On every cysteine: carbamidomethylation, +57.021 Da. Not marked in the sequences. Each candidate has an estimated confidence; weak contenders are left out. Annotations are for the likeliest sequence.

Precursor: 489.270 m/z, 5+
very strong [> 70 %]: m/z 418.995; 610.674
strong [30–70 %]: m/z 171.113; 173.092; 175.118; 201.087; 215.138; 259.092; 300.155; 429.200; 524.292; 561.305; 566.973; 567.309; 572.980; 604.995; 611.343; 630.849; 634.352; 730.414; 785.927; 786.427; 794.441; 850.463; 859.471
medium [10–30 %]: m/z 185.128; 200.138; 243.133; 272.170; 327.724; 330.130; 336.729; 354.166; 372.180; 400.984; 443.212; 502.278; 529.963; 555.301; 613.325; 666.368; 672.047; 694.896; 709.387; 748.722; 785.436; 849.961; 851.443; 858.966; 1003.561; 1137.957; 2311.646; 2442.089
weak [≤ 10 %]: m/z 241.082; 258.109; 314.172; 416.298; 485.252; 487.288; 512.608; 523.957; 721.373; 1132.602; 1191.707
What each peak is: y_3 = 416.298; y_5^2 = 336.729; y_8 = 1003.561; y_8^2 = 502.278; y_9 = 1132.602; y_10^2 = 630.849; y_11^2 = 694.896; y_12^2 = 730.414; y_13^2 = 794.441; y_13^3 = 529.963; y_14^2 = 858.966; y_14^3 = 572.980; y_15^3 = 610.674; y_16^3 = 634.352; y_17^3 = 672.047; b_2 = 171.113; b_3 = 300.155; b_4 = 429.200; b_6 = 613.325; y_3-NH3^2 = 200.138; y_13-H2O^2 = 785.436; y_13-NH3^2 = 785.927; y_14-H2O^2 = 849.961; AE-CO internal = 173.092; LA internal = 185.128; AE internal = 201.087; EL-CO internal = 215.138; EE-H2O internal = 241.082; EL internal = 243.133; EQ internal = 258.109; EE internal = 259.092; ELA internal = 314.172; AEE internal = 330.130; AEEL internal = 443.212; y_13-NH3^2 13C = 786.427
Interpretation: VAEELALEQAKKESEDQKRLK
Certainty: firm, 99%
PTMs: none; Formula: C104H180N30O37; Matched intensity: 57%; Species: Homo sapiens; Observed mass: 2441.314 Da; Residues whose order the peaks leave open: V1-A2, S14-D16, Q17-K18, R19-K21

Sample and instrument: Source organism: Homo sapiens. Sample details: clinical group: rheumatoid arthritis; material: CD14+ monocytes; method: LC-MS/MS Q Exactive. The peptides result from digestion with trypsin. Method used for fragmentation: HCD.